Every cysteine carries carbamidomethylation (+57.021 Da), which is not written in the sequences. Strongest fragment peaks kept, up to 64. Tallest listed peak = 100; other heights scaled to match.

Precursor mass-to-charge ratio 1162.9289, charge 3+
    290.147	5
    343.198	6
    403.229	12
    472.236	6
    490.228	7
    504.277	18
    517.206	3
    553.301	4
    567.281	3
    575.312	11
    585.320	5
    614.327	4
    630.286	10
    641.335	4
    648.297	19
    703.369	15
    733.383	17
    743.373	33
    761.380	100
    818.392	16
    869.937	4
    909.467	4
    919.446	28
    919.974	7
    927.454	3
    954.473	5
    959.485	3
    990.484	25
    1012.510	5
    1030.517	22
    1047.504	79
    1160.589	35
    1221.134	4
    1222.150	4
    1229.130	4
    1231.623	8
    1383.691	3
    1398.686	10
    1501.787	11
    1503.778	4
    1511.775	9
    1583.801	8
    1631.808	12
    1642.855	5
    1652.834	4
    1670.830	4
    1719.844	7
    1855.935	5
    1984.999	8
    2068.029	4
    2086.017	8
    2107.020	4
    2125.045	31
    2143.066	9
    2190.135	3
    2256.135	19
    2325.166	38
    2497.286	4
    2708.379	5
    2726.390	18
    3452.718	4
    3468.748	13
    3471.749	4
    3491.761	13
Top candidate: FGGDLSALPTAPAEALASSVETGLAIGATDQATLDR
Estimated confidence: 99%
Mass error: +3.5 ppm
Share of listed intensity explained: 77%
Bonds covered: 23 of 35
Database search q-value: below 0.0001
Source protein: O-antigen polymerase (CCNA_00164, A0A0H3C5B6)
Residues: 483-518
Fragment matches: b8 761.380, y10 1047.504, y11 1160.589, b8-H2O 743.373, b23-H2O 2125.045, y8 919.446, y9 990.484, b11 1030.517, b24 2256.135, b7 648.297, y4 504.277, y28 2726.390, a8 733.383, y7 818.392, y6 703.369, y16 1631.808, y3 403.229, y5 575.312, b15 1398.686, b7-H2O 630.286, b23 2143.066, b16 1511.775, b22 2086.017, b21 1984.999, y12 1231.623, b5 490.228, ALAS internal 343.198, y28-H2O 2708.379, b11-H2O 1012.510, b20 1855.935, y2 290.147, b22-H2O 2068.029, y18^2 909.467, y25^2 1229.130, b27 2497.286, b10 959.485

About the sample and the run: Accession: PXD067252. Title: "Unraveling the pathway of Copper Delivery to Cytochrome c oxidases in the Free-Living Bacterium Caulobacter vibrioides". The origin of the sample is Caulobacter vibrioides NA1000. Sample conditions: strain: NA1000; material: whole cells. The peptides result from digestion with trypsin. Measured on timsTOF Pro.